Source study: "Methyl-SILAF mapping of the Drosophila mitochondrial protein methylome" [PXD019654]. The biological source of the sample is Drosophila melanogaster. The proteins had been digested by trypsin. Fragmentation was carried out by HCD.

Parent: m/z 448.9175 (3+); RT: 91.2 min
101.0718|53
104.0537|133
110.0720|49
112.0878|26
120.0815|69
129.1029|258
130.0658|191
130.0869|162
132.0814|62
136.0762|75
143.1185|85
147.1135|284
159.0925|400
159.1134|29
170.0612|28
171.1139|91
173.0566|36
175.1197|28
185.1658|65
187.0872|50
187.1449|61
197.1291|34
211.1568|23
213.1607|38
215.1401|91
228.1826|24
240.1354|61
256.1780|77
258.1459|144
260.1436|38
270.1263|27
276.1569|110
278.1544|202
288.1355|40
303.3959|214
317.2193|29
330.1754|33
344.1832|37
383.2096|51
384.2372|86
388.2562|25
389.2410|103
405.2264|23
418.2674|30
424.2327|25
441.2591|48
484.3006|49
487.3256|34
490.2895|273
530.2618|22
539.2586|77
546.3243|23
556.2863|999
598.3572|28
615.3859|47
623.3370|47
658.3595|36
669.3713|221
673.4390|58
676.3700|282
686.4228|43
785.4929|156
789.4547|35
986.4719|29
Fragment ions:
y(1) +K: 147.1135
y(2) +E: 276.1569
y(3) +L: 389.2410
y(4) +T: 490.2895
y(5) +W: 676.3700
y(6) +I: 789.4547
b(2) +RV: 256.1780
b(3) +Q: 384.2372
b(4) +G: 441.2591
b(5) +D: 556.2863
b(6) +I: 669.3713
y(1)-H2O: 129.1029
y(1)-NH3: 130.0869
y(2)-H2O: 258.1459
y(5)-H2O: 658.3595
y(5)-NH3++: 330.1754
b(4)-NH3: 424.2327
b(5)-NH3: 539.2586
a(2): 228.1826
int GD: 173.0566
int TL-CO: 187.1449
int TL-H2O: 197.1291
int TL: 215.1401
int WT-H2O: 270.1263
int WT: 288.1355
int TLE: 344.1832
int WTLE: 530.2618
Imm-Q: 101.0718
Imm-R-NH3: 112.0878
Imm-W: 159.0925
Best match: RVQGDIWTLEK
Certainty: confident
Alternatives: none found
Modified residues: none; Formula: C60H97N17O18; Monoisotopic mass: 1343.7197 Da; Precursor mass error: +8.1 ppm; Matched intensity: 65%; Backbone bonds with an ion: 9 of 10; Source protein: Large ribosomal subunit protein mL49 (mRpL49, Q9VYI3); Position in protein: 124-134; Protein's organism: Drosophila melanogaster; Neutral mass: 1343.731 Da; Order taken from the database: R1-V2